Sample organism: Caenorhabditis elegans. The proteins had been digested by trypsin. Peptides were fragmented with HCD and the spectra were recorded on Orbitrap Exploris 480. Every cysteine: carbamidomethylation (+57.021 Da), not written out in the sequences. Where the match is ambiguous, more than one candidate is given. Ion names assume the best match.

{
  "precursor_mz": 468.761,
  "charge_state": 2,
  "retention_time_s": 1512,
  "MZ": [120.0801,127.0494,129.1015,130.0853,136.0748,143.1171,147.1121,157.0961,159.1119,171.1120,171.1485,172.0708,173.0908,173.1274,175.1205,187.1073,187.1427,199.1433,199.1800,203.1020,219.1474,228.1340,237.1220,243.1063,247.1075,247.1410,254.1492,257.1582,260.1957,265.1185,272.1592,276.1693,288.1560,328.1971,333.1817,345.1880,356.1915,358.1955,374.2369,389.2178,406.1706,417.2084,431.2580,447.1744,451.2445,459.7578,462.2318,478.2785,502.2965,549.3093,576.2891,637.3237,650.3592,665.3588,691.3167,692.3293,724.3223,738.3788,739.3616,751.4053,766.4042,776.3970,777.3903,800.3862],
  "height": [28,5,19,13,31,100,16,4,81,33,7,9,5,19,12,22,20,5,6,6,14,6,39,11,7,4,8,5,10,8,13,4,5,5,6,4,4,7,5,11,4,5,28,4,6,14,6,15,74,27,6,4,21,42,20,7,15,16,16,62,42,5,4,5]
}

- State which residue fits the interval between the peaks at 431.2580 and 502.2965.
  Peak-to-peak difference 71.0385; matches alanine (A), residue mass 71.0371.

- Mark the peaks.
  y1 +K (147.11), y2 +L (260.20), y3 +N (374.24), y4 +G (431.26), y5 +A (502.30), y6 +Y (665.36), y6²⁺ (333.18), y7 +T (766.40), b2 +GL (171.11), b3 +T (272.16), y1-H2O (129.10), y1-NH3 (130.09), b3-H2O (254.15), b4-H2O (417.21), a2 (143.12), parent-H2O²⁺ (459.76), GN internal (172.07), NL internal (228.13), TY-CO internal (237.12), AGN internal (243.11), TY-H2O internal (247.11), TY internal (265.12), AGNL internal (356.19), YAGN internal (406.17), Y immonium (136.07)

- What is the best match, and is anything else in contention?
  GLTYAGNLK
ID confidence: almost certain

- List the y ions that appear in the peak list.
  y1, y2, y3, y4, y5, y6 and y7.

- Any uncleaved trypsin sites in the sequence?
  Count: 0.